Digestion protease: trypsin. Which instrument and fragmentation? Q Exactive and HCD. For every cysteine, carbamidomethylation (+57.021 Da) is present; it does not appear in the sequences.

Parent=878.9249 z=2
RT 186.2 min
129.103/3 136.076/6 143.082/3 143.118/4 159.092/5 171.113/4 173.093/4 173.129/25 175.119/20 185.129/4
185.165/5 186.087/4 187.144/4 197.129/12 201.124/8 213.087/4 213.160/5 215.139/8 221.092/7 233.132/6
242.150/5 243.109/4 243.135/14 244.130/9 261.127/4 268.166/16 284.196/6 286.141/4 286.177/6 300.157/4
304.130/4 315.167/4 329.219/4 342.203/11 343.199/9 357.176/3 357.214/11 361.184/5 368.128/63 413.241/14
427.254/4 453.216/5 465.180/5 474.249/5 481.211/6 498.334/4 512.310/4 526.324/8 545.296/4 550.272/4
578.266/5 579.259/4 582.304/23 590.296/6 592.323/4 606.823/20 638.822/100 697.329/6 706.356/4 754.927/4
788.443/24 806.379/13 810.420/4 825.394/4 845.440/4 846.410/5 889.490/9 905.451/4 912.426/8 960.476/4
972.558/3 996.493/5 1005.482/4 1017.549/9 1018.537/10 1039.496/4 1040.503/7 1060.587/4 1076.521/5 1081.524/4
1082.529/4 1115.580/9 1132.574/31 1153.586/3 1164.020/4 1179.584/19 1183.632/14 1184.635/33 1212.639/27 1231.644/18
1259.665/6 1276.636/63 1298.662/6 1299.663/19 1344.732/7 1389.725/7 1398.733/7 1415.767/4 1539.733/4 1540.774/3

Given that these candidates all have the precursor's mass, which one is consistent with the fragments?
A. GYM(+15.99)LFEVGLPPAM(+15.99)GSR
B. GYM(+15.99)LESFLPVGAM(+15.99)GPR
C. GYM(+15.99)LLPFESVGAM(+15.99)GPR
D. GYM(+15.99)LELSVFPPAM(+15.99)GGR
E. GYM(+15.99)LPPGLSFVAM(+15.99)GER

The answer is E, GYM(+15.99)LPPGLSFVAM(+15.99)GER. Matches among the b and y ions: 7 for A, 7 for B, 7 for C, 8 for D and 15 for E.

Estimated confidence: secure, 99%
Fragment ions: y1 (175.119) | y3 (361.184) | y5 (579.259) | y7 (825.394) | y8 (912.426) | y10 (1082.529) | y11 (1179.584) | y11++ (590.296) | y12 (1276.636) | y12++ (638.822) | y13 (1389.725) | b2 (221.092) | b3 (368.128) | b4 (481.211) | b5 (578.266) | y10-CH4SO (1018.537) | y11-CH4SO (1115.580) | y12-CH4SO (1212.639) | y12-CH4SO++ (606.823) | b3-CH4SO (304.130) | a4 (453.216) | a5 (550.272) | internal PGL (268.166) | immonium Y (136.076)
Likely interfering peptide: LEVALVDQTPVAQAFR/2 at m/z 878.99, with b2 (243.135) | b3 (342.203) | b4 (413.241) | b5 (526.324) | y5 (592.323) | y7 (788.443) | y8 (889.490) | y9 (1017.549) | y10 (1132.574) | y11 (1231.644) | y12 (1344.732) | y13 (1415.767)